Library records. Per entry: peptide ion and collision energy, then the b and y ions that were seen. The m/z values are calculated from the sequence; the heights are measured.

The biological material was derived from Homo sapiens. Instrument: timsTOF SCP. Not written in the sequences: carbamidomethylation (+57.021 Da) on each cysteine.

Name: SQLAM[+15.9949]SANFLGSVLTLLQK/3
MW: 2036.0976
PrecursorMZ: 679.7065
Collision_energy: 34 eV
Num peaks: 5
216.098 95 b2
602.387 100 y5
715.471 51 y6
819.367 31 b8
958.593 48 y9

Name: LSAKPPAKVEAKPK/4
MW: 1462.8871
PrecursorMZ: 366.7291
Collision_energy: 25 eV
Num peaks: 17
201.123 76 b2
244.166 100 y2
336.208 94 y6^2
372.261 38 y3
400.255 69 b4
435.774 62 y8^2
443.298 41 y4
484.300 62 y9^2
511.306 53 b10^2
532.827 56 y10^2
572.340 34 y5
632.393 62 y12^2
665.398 59 b7
671.409 85 y6
799.504 49 y7
870.541 68 y8
967.594 19 y9

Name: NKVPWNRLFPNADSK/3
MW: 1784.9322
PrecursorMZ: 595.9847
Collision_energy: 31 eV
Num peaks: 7
243.145 63 b2
342.214 52 b3
349.172 100 y3
420.209 52 y4
631.305 63 y6
674.344 63 y11^2
722.870 59 y12^2

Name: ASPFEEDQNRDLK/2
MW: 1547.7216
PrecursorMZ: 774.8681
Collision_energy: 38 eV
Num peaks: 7
260.197 43 y2
375.224 69 y3
532.240 100 b5
645.368 85 y5
773.426 60 y6
1017.496 66 y8
1289.539 93 b11

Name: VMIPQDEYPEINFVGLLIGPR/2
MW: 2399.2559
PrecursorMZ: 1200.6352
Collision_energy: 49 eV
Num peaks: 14
272.172 83 y2
329.193 84 y3
344.200 59 b3
442.277 100 y4
555.361 22 y5
569.312 59 b5
684.339 60 b6
725.467 46 y7
813.381 55 b7
824.535 10 y8
976.444 42 b8
1085.647 47 y10
1198.731 53 y11
1424.826 38 y13

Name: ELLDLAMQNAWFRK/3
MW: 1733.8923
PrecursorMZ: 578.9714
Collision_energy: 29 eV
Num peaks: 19
243.134 39 b2
303.214 27 y2
318.684 51 y4^2
356.218 33 b3
450.282 35 y3
475.254 56 y7^2
540.774 44 y8^2
576.293 80 y9^2
584.329 27 b5
632.835 100 y10^2
636.362 31 y4
690.348 56 y11^2
707.399 16 y5
746.890 30 y12^2
803.432 48 y13^2
821.442 56 y6
949.500 39 y7
1080.541 22 y8
1099.545 15 b10

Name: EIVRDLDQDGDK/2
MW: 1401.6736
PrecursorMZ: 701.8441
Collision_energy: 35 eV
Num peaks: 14
319.161 88 y3
434.188 93 y4
498.303 100 b4
562.247 88 y5
613.330 40 b5
677.274 74 y6
726.414 62 b6
790.358 51 y7
841.441 92 b7
969.500 40 b8
1061.486 55 y9
1084.527 77 b9
1141.548 43 b10
1256.575 41 b11

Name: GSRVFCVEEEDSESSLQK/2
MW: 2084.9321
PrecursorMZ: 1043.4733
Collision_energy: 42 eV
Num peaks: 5
562.320 95 y5
778.394 100 y7
806.398 73 b7
893.421 88 y8
1022.464 65 y9

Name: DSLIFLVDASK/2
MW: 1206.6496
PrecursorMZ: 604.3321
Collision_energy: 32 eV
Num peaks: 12
234.145 31 y2
305.182 77 y3
316.150 59 b3
420.209 63 y4
429.234 36 b4
519.277 49 y5
576.303 46 b5
632.361 70 y6
779.430 100 y7
892.514 26 y8
903.482 62 b8
1005.598 25 y9

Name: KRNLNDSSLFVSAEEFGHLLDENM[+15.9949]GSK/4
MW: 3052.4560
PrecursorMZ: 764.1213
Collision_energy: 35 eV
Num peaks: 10
588.312 88 b10^2
637.846 100 b11^2
681.287 44 y6
811.362 65 y14^2
828.432 75 b7
846.880 83 y15^2
890.396 46 y16^2
1013.465 57 y18^2
1028.548 55 b9
1216.563 20 y11

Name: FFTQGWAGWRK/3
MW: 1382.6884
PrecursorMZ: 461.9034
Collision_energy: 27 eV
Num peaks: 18
295.144 42 b2
303.214 66 y2
309.180 100 y5^2
396.192 29 b3
402.219 76 y6^2
430.730 23 y7^2
489.293 33 y3
494.759 62 y8^2
524.250 60 b4
545.283 80 y9^2
546.315 92 y4
581.272 31 b5
617.352 91 y5
618.817 77 y10^2
619.299 55 b10^2
803.431 36 y6
860.453 81 y7
988.511 29 y8

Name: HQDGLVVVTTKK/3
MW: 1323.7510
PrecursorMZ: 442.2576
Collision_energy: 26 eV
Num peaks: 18
266.125 8 b2
275.208 9 y2
338.224 11 y6^2
375.201 15 b7^2
376.255 10 y3
381.152 14 b3
387.758 11 y7^2
438.173 74 b4
477.303 68 y4
551.257 100 b5
576.372 60 y5
650.326 45 b6
675.440 39 y6
749.394 17 b7
774.508 14 y7
887.592 6 y8
944.614 12 y9
949.510 6 b9

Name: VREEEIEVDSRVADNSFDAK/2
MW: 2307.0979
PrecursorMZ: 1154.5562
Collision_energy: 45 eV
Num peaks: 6
385.219 55 b3
567.277 7 y5
681.320 100 y6
885.431 24 b7
1099.527 81 b9
1209.586 70 y11

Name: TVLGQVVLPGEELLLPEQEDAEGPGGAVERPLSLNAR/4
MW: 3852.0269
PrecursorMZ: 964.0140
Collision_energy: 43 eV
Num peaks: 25
314.207 45 b3
371.229 55 b4
499.287 47 b5
560.315 39 y5
598.356 79 b6
613.354 25 y11^2
641.865 64 y12^2
697.424 43 b7
718.902 65 y14^2
747.413 86 y15^2
810.508 68 b8
811.934 38 y16^2
847.453 65 y17^2
904.966 51 y18^2
964.583 31 b10
969.487 52 y19^2
1033.517 38 y20^2
1093.625 40 b11
1098.038 43 y21^2
1146.564 100 y22^2
1203.106 67 y23^2
1222.668 50 b12
1316.190 32 y25^2
1335.752 33 b13
1448.836 39 b14